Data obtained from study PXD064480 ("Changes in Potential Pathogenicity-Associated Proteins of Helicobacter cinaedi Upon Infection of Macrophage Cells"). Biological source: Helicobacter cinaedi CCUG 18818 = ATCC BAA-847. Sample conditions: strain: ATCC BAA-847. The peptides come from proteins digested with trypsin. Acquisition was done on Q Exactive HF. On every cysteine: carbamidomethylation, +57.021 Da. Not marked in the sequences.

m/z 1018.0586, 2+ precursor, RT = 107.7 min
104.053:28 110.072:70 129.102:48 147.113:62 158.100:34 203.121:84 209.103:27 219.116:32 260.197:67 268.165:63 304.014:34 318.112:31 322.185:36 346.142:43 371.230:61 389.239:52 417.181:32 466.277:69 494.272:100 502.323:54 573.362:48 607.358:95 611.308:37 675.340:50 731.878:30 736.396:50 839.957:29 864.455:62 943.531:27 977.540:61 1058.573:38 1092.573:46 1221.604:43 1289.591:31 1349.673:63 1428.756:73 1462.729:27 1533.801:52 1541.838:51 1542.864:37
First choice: ATIAHIEQIDEQLAIEIK - 99%
Mods: none
Elemental formula: C90H151N23O30
Mass error: +1.4 ppm
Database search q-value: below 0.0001
Source protein: Flagellar motor switch protein FliG (fliG, A0AAI8MLL3)
Protein's organism: Helicobacter cinaedi
Order not fixed by the main ion series: A1-A4
Identified fragments:
110.072 Imm-H
129.102 y1-H2O
147.113 y1
209.103 internal AH
260.197 y2
268.165 b3-H2O
322.185 internal IAH
371.230 y3-H2O
389.239 y3
466.277 a5
494.272 b5
502.323 y4
573.362 y5
607.358 b6
611.308 b11++
675.340 b12++
731.878 b13++
736.396 b7
839.957 y14++
864.455 b8
943.531 y8
977.540 b9
1058.573 y9
1092.573 b10
1221.604 b11
1349.673 b12
1428.756 y12
1462.729 b13
1533.801 b14
1541.838 y13